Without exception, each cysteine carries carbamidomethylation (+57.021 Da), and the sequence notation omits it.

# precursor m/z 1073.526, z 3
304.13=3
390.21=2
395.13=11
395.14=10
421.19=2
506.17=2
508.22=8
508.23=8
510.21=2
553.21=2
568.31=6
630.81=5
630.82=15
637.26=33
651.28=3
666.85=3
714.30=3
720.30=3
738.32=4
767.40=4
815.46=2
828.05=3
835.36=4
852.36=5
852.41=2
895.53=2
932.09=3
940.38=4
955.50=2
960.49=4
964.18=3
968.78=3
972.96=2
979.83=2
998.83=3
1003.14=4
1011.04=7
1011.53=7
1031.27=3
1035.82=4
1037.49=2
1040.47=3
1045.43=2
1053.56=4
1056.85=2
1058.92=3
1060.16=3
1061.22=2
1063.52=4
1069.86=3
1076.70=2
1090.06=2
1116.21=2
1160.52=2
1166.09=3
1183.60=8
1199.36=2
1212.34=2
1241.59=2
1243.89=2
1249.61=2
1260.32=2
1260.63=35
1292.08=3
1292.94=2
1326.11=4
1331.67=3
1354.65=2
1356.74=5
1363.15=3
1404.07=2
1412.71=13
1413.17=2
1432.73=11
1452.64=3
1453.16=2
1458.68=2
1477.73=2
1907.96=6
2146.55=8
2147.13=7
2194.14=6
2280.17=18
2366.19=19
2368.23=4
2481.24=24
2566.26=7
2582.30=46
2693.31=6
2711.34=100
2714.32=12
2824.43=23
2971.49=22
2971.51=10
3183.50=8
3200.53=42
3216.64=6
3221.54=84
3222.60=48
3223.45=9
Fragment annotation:
y11+: 1260.63
y11++: 630.82
y12+: 1331.67
y13+: 1432.73
y14++: 767.40
y17+: 1907.96
y18++: 1011.04
y21+: 2280.17
y23+: 2481.24
y24+: 2582.30
y25+: 2711.34
y26+: 2824.43
y26++: 1412.71
y27+: 2971.49
b3+: 395.14
b4+: 508.22
b5+: 637.26
b6+: 738.32
b7+: 852.36
b13+: 1458.68
y25-H2O+: 2693.31
y27-NH3++: 1477.73
b6-H2O+: 720.30
internal CFI: 421.19
Likeliest peptide: SCFIETNSSTALFNLTTAPVNSQNNMTKK
Conf.: confident
Chemical formula: C136H220N38O48S2
Monoisotopic mass: 3217.5384 Da
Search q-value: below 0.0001
Protein: Gliding motility-associated C-terminal domain-containing protein (D1632_03320, A0A3M7LHI1)
Position in protein: 387-415
Protein's organism: Chryseobacterium nematophagum

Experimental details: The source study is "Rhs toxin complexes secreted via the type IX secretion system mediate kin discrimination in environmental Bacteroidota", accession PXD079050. The sample originates from Chryseobacterium nematophagum. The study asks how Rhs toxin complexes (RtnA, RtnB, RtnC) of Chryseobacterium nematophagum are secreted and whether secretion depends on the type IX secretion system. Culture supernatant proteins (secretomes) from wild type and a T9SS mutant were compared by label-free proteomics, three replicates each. Experimental condition: material: culture supernatant (secreted proteins); genotype: wild type; time: overnight culture; extract: TCA precipitation. enzyme=trypsin. Instrument: timsTOF HT.